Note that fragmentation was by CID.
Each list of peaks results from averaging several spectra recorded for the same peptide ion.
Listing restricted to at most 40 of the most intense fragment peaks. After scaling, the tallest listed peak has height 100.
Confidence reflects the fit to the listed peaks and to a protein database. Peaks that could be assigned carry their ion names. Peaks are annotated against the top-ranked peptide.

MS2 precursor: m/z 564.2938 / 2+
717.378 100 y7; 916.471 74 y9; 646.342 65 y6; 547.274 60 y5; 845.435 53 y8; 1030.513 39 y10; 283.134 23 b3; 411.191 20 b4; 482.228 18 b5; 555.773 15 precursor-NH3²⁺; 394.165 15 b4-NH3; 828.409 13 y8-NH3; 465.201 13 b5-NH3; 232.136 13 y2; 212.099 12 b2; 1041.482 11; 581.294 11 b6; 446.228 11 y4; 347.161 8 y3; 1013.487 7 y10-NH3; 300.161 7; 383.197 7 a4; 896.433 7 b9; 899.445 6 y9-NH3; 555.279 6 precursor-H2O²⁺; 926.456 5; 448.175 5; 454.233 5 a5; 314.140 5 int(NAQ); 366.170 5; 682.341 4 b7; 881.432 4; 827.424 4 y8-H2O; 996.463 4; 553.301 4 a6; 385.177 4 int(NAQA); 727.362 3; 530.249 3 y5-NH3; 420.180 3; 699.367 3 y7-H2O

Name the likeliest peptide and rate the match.
PNAQAVTVDGR
Certainty: 99%
Next best: none found

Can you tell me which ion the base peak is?
The ion y7 gives the peak at m/z 717.378; it corresponds to the last 7 residues (AVTVDGR), charge 1+.

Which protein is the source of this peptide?
Phenylalanine/tyrosine ammonia-lyase (PAL1, Q8VXG7), residues 207 to 217.